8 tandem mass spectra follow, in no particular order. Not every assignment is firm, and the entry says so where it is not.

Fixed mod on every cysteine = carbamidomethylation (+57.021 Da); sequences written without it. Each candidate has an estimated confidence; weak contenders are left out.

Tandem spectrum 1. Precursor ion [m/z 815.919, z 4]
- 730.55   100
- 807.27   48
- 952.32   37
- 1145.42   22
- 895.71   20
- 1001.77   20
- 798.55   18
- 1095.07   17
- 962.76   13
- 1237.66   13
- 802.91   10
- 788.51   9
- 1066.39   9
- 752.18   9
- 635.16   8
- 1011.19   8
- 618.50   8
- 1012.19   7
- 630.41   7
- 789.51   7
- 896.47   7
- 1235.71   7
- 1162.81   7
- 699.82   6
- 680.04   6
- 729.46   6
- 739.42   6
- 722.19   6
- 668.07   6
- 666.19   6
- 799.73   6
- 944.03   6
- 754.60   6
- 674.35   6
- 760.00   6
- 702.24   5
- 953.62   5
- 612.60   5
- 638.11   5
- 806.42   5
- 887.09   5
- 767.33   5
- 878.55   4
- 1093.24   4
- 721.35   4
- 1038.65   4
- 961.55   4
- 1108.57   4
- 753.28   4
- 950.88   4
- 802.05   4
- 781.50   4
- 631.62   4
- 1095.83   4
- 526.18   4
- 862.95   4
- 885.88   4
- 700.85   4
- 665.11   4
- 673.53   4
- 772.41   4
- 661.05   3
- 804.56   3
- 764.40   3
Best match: none found

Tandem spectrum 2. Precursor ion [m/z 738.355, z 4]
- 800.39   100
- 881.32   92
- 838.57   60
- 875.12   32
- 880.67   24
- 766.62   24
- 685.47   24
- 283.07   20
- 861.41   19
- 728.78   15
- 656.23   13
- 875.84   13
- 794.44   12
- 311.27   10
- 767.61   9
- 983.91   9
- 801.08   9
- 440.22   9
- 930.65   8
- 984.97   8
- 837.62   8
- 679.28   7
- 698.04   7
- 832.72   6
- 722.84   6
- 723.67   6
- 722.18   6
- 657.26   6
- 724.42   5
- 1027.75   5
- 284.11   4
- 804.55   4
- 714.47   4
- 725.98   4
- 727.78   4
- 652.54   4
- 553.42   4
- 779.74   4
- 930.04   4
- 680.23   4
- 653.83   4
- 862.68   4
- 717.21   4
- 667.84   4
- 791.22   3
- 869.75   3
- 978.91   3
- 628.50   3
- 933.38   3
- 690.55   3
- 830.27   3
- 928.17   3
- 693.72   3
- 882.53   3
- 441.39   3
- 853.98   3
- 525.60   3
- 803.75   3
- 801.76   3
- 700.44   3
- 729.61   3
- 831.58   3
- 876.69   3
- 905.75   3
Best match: not identified

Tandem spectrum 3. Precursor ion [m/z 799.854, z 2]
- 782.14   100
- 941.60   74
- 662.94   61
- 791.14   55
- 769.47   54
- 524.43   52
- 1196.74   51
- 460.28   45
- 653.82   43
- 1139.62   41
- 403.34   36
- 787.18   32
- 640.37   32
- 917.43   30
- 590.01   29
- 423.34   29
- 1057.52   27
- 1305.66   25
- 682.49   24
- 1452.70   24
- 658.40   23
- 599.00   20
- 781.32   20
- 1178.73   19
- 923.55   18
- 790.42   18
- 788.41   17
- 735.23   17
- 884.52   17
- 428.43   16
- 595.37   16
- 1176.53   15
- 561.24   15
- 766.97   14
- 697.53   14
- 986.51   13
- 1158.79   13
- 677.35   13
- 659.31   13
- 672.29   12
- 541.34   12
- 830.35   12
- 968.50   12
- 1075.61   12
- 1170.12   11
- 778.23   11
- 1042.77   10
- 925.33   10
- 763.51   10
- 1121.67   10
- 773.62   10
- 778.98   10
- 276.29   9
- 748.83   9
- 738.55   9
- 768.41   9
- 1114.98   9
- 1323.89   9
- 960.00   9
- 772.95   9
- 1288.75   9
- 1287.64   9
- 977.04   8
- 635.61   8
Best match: (-17.03)-QYQGPTGDSSATFEK
Certainty: 99%
Marked peaks: y2 (276.29), b3 (403.34), y3 (423.34), b4 (460.28), y4 (524.43), y5 (595.37), y12^2 (599.00), b6-H2O (640.37), b6 (658.40), b6 13C (659.31), y13^2 (662.94), y6 (682.49), y7 (769.47), precursor-H2O^2 (791.14), b8 (830.35), y8 (884.52), b9 (917.43), y9-H2O (923.55), y9 (941.60), b10-H2O (986.51), b11-H2O (1057.52), b11 (1075.61), y11 (1139.62), b12 (1176.53), y12 (1196.74), b13-H2O (1305.66), b14 (1452.70)

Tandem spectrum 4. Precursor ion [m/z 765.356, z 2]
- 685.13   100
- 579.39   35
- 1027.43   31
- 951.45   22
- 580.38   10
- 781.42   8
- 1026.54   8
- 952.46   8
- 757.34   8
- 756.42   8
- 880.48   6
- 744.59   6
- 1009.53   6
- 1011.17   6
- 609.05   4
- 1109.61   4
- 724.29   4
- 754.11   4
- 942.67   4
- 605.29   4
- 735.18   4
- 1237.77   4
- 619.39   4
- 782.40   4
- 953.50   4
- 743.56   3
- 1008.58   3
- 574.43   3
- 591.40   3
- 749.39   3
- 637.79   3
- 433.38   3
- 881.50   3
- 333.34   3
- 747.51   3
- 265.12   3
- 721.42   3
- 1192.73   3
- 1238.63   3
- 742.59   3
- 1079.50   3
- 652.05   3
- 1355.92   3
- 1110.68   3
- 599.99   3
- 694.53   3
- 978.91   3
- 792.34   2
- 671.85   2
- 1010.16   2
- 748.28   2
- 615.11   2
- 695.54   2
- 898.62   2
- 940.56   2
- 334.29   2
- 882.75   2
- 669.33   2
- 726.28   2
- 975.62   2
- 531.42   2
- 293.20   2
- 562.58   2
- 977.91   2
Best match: no reliable match

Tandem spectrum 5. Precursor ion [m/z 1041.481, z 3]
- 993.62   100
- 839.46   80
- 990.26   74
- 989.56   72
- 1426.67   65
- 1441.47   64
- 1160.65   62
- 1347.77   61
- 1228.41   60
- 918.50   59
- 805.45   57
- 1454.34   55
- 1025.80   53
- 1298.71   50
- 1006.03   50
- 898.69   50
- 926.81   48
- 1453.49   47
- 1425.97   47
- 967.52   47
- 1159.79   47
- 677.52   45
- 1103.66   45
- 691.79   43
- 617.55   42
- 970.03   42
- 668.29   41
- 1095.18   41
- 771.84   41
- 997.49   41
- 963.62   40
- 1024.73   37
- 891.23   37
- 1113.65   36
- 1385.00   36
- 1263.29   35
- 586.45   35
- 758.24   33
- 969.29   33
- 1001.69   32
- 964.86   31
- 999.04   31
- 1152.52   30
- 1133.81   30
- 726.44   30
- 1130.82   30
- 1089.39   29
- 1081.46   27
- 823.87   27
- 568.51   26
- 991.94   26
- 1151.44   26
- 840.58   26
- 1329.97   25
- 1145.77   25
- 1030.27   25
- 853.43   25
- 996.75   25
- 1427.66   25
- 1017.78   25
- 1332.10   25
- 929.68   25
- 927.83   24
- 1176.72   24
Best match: no peptide assigned

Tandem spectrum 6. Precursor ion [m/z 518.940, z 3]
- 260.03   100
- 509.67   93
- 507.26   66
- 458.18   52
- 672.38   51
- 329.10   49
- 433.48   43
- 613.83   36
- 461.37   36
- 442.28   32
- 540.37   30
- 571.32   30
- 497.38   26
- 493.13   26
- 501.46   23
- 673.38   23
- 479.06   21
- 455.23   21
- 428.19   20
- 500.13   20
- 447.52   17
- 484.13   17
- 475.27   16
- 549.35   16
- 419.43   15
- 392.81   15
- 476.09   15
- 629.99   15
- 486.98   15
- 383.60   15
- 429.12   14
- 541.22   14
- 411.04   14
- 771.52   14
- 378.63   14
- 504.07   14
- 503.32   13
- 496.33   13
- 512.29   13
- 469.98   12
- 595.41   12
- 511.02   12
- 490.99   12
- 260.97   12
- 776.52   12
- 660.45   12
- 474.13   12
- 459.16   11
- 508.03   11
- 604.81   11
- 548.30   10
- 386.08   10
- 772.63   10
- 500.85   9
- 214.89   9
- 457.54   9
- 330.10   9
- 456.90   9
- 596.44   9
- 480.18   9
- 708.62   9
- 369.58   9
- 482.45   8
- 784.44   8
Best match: unassigned

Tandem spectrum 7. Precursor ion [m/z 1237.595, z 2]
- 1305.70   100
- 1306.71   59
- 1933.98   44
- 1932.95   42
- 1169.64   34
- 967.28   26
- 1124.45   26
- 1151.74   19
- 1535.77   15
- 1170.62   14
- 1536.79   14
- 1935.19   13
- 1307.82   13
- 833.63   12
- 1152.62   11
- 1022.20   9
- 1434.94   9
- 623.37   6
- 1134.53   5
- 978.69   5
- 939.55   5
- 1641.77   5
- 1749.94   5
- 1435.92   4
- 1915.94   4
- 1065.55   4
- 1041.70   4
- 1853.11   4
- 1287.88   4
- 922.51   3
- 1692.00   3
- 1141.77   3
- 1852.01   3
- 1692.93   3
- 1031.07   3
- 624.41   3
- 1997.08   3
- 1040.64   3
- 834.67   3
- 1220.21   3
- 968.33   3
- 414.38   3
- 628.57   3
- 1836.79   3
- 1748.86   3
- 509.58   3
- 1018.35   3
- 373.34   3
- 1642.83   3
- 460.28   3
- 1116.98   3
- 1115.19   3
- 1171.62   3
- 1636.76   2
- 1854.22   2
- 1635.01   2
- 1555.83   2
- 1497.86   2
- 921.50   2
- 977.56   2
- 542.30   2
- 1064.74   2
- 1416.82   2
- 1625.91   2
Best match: no peptide assigned

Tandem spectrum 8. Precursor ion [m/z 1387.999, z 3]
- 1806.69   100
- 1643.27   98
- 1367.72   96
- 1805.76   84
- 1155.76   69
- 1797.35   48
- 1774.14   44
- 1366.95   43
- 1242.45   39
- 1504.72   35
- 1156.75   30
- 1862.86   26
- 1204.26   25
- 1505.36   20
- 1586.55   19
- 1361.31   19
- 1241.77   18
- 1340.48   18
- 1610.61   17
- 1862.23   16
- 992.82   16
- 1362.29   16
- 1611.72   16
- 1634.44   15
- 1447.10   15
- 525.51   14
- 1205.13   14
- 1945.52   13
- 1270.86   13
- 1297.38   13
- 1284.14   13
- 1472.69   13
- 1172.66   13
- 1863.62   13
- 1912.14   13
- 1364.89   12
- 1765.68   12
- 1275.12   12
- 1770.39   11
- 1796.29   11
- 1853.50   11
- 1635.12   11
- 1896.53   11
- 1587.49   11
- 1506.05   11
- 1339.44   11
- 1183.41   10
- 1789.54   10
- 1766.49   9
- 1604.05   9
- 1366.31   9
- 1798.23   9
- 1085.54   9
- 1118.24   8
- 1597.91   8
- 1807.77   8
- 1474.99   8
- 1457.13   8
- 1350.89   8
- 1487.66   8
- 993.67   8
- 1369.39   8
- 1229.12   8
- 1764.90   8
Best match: no peptide assigned

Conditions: Sample origin: Mus musculus. Acquisition instrument: LTQ Orbitrap Elite. MS2 resolution: low (0.5 m/z tolerance).